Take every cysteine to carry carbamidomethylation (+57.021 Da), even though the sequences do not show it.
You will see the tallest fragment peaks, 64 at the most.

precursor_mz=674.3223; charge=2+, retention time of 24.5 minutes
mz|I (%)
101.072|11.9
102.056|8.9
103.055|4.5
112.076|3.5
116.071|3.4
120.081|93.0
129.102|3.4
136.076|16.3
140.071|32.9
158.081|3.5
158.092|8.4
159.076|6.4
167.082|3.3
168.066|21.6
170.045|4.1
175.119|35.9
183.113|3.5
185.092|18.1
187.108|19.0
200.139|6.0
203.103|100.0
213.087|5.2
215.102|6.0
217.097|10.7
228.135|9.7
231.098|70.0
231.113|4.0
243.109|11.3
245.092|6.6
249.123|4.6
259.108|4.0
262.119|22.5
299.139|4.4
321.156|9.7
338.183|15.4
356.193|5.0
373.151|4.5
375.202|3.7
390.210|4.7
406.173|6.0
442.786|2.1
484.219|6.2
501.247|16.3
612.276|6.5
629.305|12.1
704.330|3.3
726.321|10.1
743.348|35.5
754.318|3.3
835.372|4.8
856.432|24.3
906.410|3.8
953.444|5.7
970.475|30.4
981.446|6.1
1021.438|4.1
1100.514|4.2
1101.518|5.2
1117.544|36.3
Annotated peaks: 175.12 y1 +R, 338.18 y2 +Y, 501.25 y3 +Y, 629.31 y4 +Q, 743.35 y5 +N, 856.43 y6 +L, 970.48 y7 +N, 1117.54 y8 +F, 231.10 b2 +TE, 158.09 y1-NH3, 321.16 y2-NH3, 484.22 y3-NH3, 612.28 y4-NH3, 726.32 y5-NH3, 953.44 y7-NH3, 1100.51 y8-NH3, 213.09 b2-H2O, 203.10 a2, 200.14 int(NL-CO), 228.14 int(NL), 243.11 int(NQ), 262.12 int(FN), 356.19 int(LNQ), 375.20 int(FNL), 406.17 int(NQY), 101.07 immonium Q, 102.06 immonium E, 120.08 immonium F, 136.08 immonium Y, 1101.52 y8-NH3 13C
Rank 1: TEFNLNQYYR 99%
Modifications: none; Theoretical neutral mass: 1346.6255 Da; Precursor error: +3.4 ppm; Bond coverage: 8 of 9; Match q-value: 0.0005; From protein: Collagen alpha-1(XII) chain (Col12a1, Q60847); Residues: 190-199; Taxon: Mus musculus; Precursor neutral mass: 1346.630 Da; Stretches of unproven order: T1-E2

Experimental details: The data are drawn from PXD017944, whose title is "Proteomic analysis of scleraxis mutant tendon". The sample derives from Mus musculus. Experimental condition: material: plantaris tendon; genotype: scleraxis mutant; treatment: mechanical overload; time: 7 days overload; extract: 4 M guanidine-HCl soluble fraction. Protein digestion was performed with trypsin. Data were collected on Q Exactive.